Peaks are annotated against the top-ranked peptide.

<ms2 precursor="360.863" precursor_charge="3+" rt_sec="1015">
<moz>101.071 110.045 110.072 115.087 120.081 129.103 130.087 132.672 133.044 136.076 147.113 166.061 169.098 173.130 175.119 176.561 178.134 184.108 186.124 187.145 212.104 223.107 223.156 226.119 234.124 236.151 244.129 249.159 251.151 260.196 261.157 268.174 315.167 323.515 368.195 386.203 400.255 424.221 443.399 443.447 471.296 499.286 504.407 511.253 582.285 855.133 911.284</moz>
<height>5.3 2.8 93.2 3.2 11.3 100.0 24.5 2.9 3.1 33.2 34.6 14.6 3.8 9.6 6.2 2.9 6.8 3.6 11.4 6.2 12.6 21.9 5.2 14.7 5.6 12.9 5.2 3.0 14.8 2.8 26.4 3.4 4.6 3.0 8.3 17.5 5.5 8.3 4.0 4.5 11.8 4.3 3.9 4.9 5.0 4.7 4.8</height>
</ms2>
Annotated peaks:
| m/z | ion |
|---|---|
| 147.113 | y_1 +K |
| 261.157 | y_2 +N |
| 424.221 | y_3 +Y |
| 511.253 | y_4 +S |
| 582.285 | y_5 +A |
| 386.203 | b_4 |
| 499.286 | b_5 +I |
| 129.103 | y_1-H2O |
| 130.087 | y_1-NH3 |
| 244.129 | y_2-NH3 |
| 368.195 | b_4-H2O |
| 101.071 | a_2 |
| 471.296 | a_5 |
| 315.167 | int GKE |
| 136.076 | immonium Y |
Proposed peptides: {"AGKEIASYNK": 0.99}
Explained intensity: 49%
Backbone bonds with an ion: 6 of 9
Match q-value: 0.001
Order taken from the database: A1-E4

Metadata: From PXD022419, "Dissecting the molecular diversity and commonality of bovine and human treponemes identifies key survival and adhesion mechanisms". Recorded for this sample: material: cell pellet. The protease here was trypsin. The spectra were recorded on Q Exactive.